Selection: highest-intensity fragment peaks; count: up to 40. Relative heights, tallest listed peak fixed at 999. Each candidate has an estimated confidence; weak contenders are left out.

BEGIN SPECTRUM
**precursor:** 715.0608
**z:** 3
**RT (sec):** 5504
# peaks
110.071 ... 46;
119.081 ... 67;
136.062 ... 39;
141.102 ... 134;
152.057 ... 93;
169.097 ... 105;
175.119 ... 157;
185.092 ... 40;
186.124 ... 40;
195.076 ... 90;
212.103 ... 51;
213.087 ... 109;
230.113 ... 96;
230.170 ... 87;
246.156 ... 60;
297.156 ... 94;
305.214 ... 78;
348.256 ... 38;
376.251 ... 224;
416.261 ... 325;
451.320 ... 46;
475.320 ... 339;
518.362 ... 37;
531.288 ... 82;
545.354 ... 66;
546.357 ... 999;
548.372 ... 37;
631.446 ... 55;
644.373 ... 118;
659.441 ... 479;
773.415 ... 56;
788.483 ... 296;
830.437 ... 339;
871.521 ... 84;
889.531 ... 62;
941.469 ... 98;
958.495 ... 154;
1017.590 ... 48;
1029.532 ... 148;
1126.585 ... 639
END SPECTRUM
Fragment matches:
| m/z | ion |
|---|---|
| 175.119 | y1 +R |
| 246.156 | y2 +A |
| 416.261 | y4 +AV |
| 531.288 | y5 +D |
| 644.373 | y6 +L |
| 773.415 | y7 +E |
| 830.437 | y8 +G |
| 958.495 | y9 +Q |
| 1029.532 | y10 +A |
| 1126.585 | y11 +P |
| 376.251 | b1 +(+304.21)-A |
| 475.320 | b2 +V |
| 546.357 | b3 +A |
| 659.441 | b4 +I |
| 788.483 | b5 +E |
| 889.531 | b6 +T |
| 1017.590 | b7 +Q |
| 941.469 | y9-NH3 |
| 871.521 | b6-H2O |
| 348.256 | a1 |
| 518.362 | a3 |
| 631.446 | a4 |
| 141.102 | int PA-CO |
| 169.097 | int PA |
| 212.103 | int TQ-H2O |
| 230.113 | int TQ |
| 297.156 | int QPA |
| 305.214 | intact tag |
Ranking:
1. (+304.21)-AVAIETQPAQGELDAVAR (firm, 99%)
Calculated mass: 2142.1605 Da
Cleavages seen: 16 of 17
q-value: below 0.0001
Protein match: Microtubule-associated protein 6 (MAP6, Q96JE9)
Location: 64-81
Protein's organism: Homo sapiens
Neutral mass: 2142.161 Da
Order not fixed by the main ion series: A15-V16

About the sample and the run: The sample is from Homo sapiens. For digestion, trypsin was used. For these measurements the instrument was Orbitrap Exploris 480 and fragmentation was done by HCD.